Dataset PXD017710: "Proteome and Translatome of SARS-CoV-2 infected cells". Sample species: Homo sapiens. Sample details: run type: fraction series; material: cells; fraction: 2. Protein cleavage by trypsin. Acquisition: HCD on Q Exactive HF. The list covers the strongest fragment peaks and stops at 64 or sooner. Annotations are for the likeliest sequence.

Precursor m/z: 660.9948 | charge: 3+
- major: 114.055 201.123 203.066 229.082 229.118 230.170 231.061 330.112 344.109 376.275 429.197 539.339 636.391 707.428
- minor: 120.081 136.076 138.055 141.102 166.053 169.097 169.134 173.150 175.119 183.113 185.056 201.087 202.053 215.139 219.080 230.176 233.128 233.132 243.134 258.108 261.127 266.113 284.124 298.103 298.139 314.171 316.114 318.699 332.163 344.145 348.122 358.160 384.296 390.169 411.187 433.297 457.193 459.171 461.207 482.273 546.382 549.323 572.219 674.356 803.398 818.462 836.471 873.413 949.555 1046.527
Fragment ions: 376.28 -> y1 | 539.34 -> y2 | 636.39 -> y3 | 318.70 -> y3^2+ | 707.43 -> y4 | 836.47 -> y5 | 949.56 -> y6 | 114.06 -> b1 | 229.08 -> b2 | 344.11 -> b3 | 457.19 -> b4 | 572.22 -> b5 | 818.46 -> y5-H2O | 201.09 -> a2 | 316.11 -> a3 | 429.20 -> a4 | 141.10 -> internal AP-CO | 169.10 -> internal AP | 201.12 -> internal DI-CO | 203.07 -> internal DD-CO | 215.14 -> internal IE-CO | 219.08 -> internal AM[+15.9949] | 229.12 -> internal DI | 231.06 -> internal DD | 233.13 -> internal M[+15.9949]L-CO | 243.13 -> internal IE | 261.13 -> internal M[+15.9949]L | 298.14 -> internal EAP | 314.17 -> internal IEA | 330.11 -> internal EAM[+15.9949]-H2O | 332.16 -> internal AM[+15.9949]L | 344.15 -> internal DDI | 348.12 -> internal EAM[+15.9949] | 358.16 -> internal DIE | 390.17 -> internal M[+15.9949]LE | 459.17 -> internal DDID | 461.21 -> internal IEAM[+15.9949] | 136.08 -> imm(Y) | 230.17 -> whole tag
Peptide: [+42.0106]-ADDIDIEAM[+15.9949]LEAPYK[+229.1629]
Conf.: 99%
Modified residues: acetylation on the N-terminus, oxidation on M9 and a TMT 6/10/11-plex tag on K15; Monoisotopic mass: 1979.9601 Da; Cleavages seen: 11 of 14; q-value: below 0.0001; Protein's organism: Homo sapiens; Residues the ladder does not order: I6-M9